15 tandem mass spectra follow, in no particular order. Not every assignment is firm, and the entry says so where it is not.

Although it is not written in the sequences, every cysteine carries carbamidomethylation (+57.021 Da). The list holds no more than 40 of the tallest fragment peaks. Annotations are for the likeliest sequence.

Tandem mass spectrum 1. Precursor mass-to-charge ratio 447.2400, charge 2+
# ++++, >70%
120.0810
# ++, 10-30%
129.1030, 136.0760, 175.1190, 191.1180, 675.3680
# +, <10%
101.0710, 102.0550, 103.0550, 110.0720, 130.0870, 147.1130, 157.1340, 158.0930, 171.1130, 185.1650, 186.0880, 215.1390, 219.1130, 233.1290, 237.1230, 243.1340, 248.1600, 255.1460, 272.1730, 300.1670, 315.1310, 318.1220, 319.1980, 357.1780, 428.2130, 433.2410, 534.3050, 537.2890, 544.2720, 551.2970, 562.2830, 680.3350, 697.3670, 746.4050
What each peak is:
mz,ion
102.06,imm. E
120.08,imm. F
129.10,y1-H2O
130.09,y1-NH3
147.11,y1
158.09,internal NA-CO
186.09,internal NA
191.12,a2
215.14,internal IE-CO
219.11,b2
243.13,internal IE
248.16,y2
315.13,internal ENA
319.20,y3
357.18,internal IEN
428.21,internal AIEN
433.24,y4
544.27,y5-H2O
562.28,y5
675.37,y6
746.41,y7
Call: FAIENATK, very strong
Error: +0.0 ppm | Matched intensity: 69% | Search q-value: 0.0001 | Taxon: Neurospora crassa

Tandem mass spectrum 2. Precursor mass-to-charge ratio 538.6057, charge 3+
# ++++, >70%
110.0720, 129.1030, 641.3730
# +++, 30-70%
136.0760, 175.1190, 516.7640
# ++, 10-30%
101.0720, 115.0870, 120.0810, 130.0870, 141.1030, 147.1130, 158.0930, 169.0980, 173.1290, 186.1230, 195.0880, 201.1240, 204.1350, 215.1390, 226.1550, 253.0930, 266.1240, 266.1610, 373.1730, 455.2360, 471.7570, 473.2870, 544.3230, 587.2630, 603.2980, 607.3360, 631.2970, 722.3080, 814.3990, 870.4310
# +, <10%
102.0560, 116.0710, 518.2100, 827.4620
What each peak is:
mz,ion
101.07,imm. Q
110.07,imm. H
158.09,y1-NH3
175.12,y1
201.12,a2
266.12,internal HAG
473.29,y4
544.32,y5
603.30,a6
631.30,b6
641.37,y6
870.43,y8
Call: IDHAGHINDPAAQVR, strong
Error: -7.3 ppm | Matched intensity: 39% | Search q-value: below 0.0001 | Taxon: Neurospora crassa

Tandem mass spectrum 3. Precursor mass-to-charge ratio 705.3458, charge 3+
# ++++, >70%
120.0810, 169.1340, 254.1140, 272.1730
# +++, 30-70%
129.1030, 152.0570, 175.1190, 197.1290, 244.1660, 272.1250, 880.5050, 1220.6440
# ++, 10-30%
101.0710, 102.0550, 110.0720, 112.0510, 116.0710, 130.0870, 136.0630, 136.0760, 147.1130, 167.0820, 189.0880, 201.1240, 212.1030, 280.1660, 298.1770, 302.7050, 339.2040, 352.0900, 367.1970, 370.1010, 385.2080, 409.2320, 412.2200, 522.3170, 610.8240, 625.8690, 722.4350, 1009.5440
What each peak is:
mz,ion
102.06,imm. E
110.07,imm. H
175.12,y1
189.09,b2
272.13,b3-H3PO4
272.17,y2
280.17,internal PVT-H2O
298.18,internal PVT
352.09,b3-H2O
370.10,b3
385.21,b4-H3PO4
409.23,y3
412.22,internal PVTN
522.32,y4
610.82,y11++
722.44,y6
880.51,y8
1009.54,y9
1220.64,y11
Call: STT(+79.97)LPVTNPNEGTSLLHPR, moderate; alternatively S(+79.97)TTLPVTNPNEGTSLLHPR, very weak; alternatively ST(+79.97)TLPVTNPNEGTSLLHPR, very weak
Taxon: Neurospora crassa

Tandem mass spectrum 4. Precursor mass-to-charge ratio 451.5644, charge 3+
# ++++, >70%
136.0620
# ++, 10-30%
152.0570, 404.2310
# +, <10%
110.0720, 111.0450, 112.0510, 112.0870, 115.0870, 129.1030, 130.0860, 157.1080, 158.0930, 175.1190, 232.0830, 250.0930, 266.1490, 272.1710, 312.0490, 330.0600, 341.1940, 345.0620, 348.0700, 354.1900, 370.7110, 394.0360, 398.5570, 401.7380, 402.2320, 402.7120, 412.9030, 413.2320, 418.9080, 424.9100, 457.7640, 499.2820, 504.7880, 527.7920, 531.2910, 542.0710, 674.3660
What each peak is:
mz,ion
112.09,imm. R-NH3
157.11,y1-H2O
158.09,y1-NH3
175.12,y1
266.15,y5++
341.19,b3-H3PO4
370.71,y7-H2O++
418.91,p-H3PO4+++
457.76,y9++
499.28,y10-H3PO4++
531.29,y5
Call: RTT(+79.97)VGARPSTAR, moderate; alternatively RT(+79.97)TVGARPSTAR, very weak
Taxon: Neurospora crassa

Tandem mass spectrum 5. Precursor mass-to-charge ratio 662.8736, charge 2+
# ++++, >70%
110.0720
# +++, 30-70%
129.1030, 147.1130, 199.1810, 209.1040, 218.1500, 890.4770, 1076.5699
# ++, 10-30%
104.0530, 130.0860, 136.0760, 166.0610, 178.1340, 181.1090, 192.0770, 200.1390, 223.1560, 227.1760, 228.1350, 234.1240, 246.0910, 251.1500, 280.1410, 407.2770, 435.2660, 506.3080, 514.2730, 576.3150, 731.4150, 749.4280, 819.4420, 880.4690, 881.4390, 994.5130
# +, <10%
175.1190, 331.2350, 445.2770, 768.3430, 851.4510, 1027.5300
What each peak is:
mz,ion
104.05,imm. M
110.07,imm. H
129.10,y1-H2O
130.09,y1-NH3
147.11,y1
181.11,internal AH-CO
199.18,a2
200.14,y2-H2O
209.10,internal AH
218.15,y2
227.18,b2
228.14,internal NL
246.09,internal MN
280.14,internal AHA
331.24,y3
407.28,a4
435.27,b4
445.28,y4
506.31,b5
514.27,y10++
576.32,y5
731.42,b8-H2O
749.43,b8
819.44,y8
880.47,b9
890.48,y9
994.51,b10
1027.53,y10
Call: LIAHAGSVMNLAK, very strong
Error: -0.5 ppm | Matched intensity: 79% | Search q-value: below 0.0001 | Taxon: Neurospora crassa

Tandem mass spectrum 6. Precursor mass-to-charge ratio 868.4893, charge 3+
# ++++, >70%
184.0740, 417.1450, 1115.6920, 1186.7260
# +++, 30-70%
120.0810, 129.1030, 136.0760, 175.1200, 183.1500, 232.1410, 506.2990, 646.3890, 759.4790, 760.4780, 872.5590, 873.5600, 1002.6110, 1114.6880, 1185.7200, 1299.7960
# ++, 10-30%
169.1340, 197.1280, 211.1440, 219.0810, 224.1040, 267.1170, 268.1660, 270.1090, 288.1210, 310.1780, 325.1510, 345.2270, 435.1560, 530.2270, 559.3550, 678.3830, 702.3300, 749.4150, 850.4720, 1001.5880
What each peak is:
mz,ion
129.10,y1-H2O
136.08,imm. Y
310.18,y2
506.30,y4
678.38,y6
749.42,y7
850.47,y8
Call: KMYDQLSPLGPILLALTAATPVYK, weak

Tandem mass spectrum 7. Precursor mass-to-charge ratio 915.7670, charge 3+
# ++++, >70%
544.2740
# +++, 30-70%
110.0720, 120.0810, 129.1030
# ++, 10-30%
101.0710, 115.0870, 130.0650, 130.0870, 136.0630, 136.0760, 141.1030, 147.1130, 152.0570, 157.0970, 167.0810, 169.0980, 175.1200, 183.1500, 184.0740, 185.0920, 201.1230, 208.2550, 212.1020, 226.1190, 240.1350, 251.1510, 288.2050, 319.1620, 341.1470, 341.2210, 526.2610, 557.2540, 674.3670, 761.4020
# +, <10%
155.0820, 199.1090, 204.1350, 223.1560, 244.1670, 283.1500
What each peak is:
mz,ion
101.07,imm. Q
120.08,imm. F
129.10,y1-H2O
130.09,y1-NH3
147.11,y1
204.14,y2
283.15,b3-H3PO4
319.16,y3
341.15,internal PQD
526.26,y5-H2O
544.27,y5
557.25,b11-H3PO4++
Call: RGS(+79.97)GDAQSKEDIAAFSFQLIPQDGK, weak; alternatively RGSGDAQS(+79.97)KEDIAAFSFQLIPQDGK, very weak
Taxon: Neurospora crassa

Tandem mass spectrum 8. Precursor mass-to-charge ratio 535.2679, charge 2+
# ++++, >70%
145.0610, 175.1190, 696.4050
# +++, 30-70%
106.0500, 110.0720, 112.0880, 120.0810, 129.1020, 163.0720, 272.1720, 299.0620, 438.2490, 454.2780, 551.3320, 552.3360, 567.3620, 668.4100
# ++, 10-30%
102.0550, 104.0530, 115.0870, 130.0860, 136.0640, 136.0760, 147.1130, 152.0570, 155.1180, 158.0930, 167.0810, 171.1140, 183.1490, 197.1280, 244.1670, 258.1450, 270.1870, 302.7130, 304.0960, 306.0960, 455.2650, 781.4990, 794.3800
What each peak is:
mz,ion
102.06,imm. E
106.05,y1
112.09,imm. R-NH3
145.06,y2-H2O
163.07,y2
258.15,y3-H2O
454.28,b4-H3PO4
567.36,b5-H3PO4
696.41,b6-H3PO4
794.38,b6
Call: RTLT(+79.97)LELGS, strong; alternatively RT(+79.97)LTLELGS, very weak
Error: -0.4 ppm | Matched intensity: 33% | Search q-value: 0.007 | Taxon: Neurospora crassa

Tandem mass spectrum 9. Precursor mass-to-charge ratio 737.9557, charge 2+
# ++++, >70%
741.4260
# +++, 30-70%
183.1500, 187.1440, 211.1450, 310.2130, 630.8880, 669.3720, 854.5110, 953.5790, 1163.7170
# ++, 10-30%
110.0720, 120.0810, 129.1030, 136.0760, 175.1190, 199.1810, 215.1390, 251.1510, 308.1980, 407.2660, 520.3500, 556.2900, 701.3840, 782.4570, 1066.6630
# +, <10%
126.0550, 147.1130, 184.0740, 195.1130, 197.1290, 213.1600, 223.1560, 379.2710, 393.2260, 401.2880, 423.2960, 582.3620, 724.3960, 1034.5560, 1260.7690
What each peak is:
mz,ion
175.12,y1
183.15,internal LP-CO
187.14,a2
195.11,internal PP
197.13,b2-H2O
211.15,internal LP
213.16,internal IV
215.14,b2
308.20,internal LPP
310.21,internal PIV
401.29,y3
407.27,internal PPIV
423.30,internal PIVL
520.35,internal PPIVL
582.36,y10++
630.89,y11++
724.40,y6-NH3
741.43,y6
854.51,y7
953.58,y8
1066.66,y9
1163.72,y10
1260.77,y11
Call: TLPPIVLPNEIIR, very strong
Error: +3.4 ppm | Matched intensity: 75% | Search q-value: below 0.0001 | Taxon: Neurospora crassa

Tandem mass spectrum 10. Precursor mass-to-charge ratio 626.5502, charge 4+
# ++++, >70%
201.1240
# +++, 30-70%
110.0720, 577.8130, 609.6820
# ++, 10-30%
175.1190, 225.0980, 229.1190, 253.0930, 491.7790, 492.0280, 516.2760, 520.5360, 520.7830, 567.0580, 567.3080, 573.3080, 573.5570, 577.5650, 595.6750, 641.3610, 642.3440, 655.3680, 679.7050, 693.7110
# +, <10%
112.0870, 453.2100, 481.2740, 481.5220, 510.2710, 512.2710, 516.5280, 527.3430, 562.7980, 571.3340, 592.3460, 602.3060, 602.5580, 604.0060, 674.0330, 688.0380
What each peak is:
mz,ion
110.07,imm. H
112.09,imm. R-NH3
175.12,y1
201.12,a2
229.12,b2
527.34,y4
602.31,b11-H2O++
Call: DIDHGMISVRPPS(+79.97)RPAS(+79.97)PVRR, very weak; alternatively DIDHGMIS(+79.97)VRPPSRPAS(+79.97)PVRR, very weak; alternatively DIDHGMIS(+79.97)VRPPS(+79.97)RPASPVRR, very weak

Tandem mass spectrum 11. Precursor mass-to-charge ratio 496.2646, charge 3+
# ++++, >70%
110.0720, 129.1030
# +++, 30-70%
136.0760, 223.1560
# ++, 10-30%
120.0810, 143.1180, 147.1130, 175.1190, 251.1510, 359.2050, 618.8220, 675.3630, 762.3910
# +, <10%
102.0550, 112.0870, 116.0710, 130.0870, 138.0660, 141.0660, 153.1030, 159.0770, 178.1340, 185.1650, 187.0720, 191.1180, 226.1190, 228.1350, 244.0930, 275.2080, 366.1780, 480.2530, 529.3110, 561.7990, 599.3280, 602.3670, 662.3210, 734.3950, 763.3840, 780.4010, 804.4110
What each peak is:
mz,ion
102.06,imm. E
110.07,imm. H
112.09,imm. R-NH3
136.08,imm. Y
175.12,y1
223.16,a2
228.14,internal LN
244.09,internal NE
251.15,b2
359.21,y3
561.80,y9++
599.33,y5-NH3
618.82,y10++
675.36,y11++
762.39,y6-NH3
Call: HLNETLYTRPSR, strong
Error: +2.1 ppm | Matched intensity: 53% | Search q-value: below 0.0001 | Taxon: Neurospora crassa

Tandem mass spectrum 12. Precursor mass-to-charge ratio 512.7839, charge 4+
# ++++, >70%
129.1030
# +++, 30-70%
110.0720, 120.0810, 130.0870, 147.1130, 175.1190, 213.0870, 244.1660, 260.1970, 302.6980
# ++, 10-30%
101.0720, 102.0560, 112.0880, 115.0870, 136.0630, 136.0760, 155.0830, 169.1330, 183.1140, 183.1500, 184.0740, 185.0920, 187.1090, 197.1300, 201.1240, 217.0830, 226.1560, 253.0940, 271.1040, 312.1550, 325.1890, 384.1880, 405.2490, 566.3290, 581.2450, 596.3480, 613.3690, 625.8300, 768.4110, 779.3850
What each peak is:
mz,ion
101.07,imm. Q
102.06,imm. E
129.10,b2++
130.09,y1-NH3
136.08,imm. Y
147.11,y1
226.16,y2-H2O
244.17,y2
325.19,internal PVQ
405.25,y7++
566.33,internal PVQQL
596.35,y5-NH3
613.37,y5
779.39,b6-H2O
Call: KKSY(+79.97)PLISEIPVQQLPK, weak; alternatively KKS(+79.97)YPLISEIPVQQLPK, very weak; alternatively KKSYPLIS(+79.97)EIPVQQLPK, very weak
Taxon: Neurospora crassa

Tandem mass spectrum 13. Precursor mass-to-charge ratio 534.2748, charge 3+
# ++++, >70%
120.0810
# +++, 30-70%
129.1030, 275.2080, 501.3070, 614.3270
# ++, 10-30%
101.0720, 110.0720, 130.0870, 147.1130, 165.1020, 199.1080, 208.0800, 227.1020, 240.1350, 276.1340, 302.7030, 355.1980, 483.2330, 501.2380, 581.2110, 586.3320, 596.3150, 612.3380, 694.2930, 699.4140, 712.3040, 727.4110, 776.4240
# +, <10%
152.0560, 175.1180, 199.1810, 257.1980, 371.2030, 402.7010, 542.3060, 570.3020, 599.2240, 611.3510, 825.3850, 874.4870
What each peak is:
mz,ion
101.07,imm. Q
120.08,imm. F
129.10,y1-H2O
130.09,y1-NH3
147.11,y1
199.11,internal PE-CO
227.10,internal PE
257.20,y2-H2O
275.21,y2
276.13,internal FQ
355.20,internal PEK
501.24,b5-H3PO4
501.31,y4
581.21,b5-H2O
599.22,b5
611.35,y5-H2O
612.34,y5-NH3
614.33,b6-H3PO4
694.29,b6-H2O
712.30,b6
727.41,b7-H3PO4
776.42,y6
825.39,b7
874.49,b8-H3PO4
Call: S(+79.97)RSSTLIFQPEKK, very weak; alternatively SRS(+79.97)STLIFQPEKK, very weak; alternatively SRSS(+79.97)TLIFQPEKK, very weak
Taxon: Neurospora crassa

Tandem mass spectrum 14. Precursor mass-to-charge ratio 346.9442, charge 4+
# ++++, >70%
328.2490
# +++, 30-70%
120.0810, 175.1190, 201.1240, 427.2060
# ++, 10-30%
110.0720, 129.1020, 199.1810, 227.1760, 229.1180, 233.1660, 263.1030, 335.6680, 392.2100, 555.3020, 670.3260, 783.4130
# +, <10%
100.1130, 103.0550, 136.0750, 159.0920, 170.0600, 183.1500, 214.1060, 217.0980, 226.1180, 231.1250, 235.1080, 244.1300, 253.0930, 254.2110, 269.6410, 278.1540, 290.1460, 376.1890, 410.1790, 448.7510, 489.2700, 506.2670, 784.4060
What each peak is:
mz,ion
110.07,imm. H
120.08,imm. F
175.12,y1
199.18,a2
201.12,internal DI-CO
214.11,y3++
227.18,b2
229.12,internal DI
235.11,internal FD-CO
244.13,internal DK
253.09,internal HD
263.10,internal FD
269.64,y4-NH3++
278.15,y4++
290.15,y2
335.67,y5++
376.19,internal LFD
392.21,y6++
410.18,y3-NH3
427.21,y3
448.75,y7++
489.27,b4
506.27,y8++
555.30,y4
670.33,y5
783.41,y6
Call: ILFDILDKHDR, very strong
Error: -2.4 ppm | Matched intensity: 69% | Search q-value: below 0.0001 | Taxon: Neurospora crassa

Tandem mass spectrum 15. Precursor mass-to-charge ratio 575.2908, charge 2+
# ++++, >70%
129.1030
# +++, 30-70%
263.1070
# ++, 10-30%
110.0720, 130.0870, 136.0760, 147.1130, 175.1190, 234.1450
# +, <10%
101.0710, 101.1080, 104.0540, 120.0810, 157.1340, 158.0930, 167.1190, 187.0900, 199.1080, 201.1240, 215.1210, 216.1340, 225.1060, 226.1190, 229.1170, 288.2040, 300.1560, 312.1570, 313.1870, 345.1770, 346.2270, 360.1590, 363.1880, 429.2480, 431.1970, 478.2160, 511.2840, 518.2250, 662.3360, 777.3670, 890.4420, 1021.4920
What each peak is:
mz,ion
101.11,a1
104.05,imm. M
129.10,y1-H2O
130.09,y1-NH3
147.11,y1
216.13,y2-H2O
234.15,y2
300.16,internal IDA
345.18,y3-H2O
360.16,internal MID
363.19,y3
431.20,internal MIDA
478.22,y4
662.34,y6
777.37,y7
890.44,y8
1021.49,y9
Call: KMIDAIDESK, strong
Error: -6.7 ppm | Matched intensity: 57% | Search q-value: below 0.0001 | Taxon: Neurospora crassa

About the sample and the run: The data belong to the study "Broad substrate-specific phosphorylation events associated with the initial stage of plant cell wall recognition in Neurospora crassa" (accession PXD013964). The sample under study is from Neurospora crassa. The enzyme used for digestion was trypsin. Spectra were acquired on Q Exactive.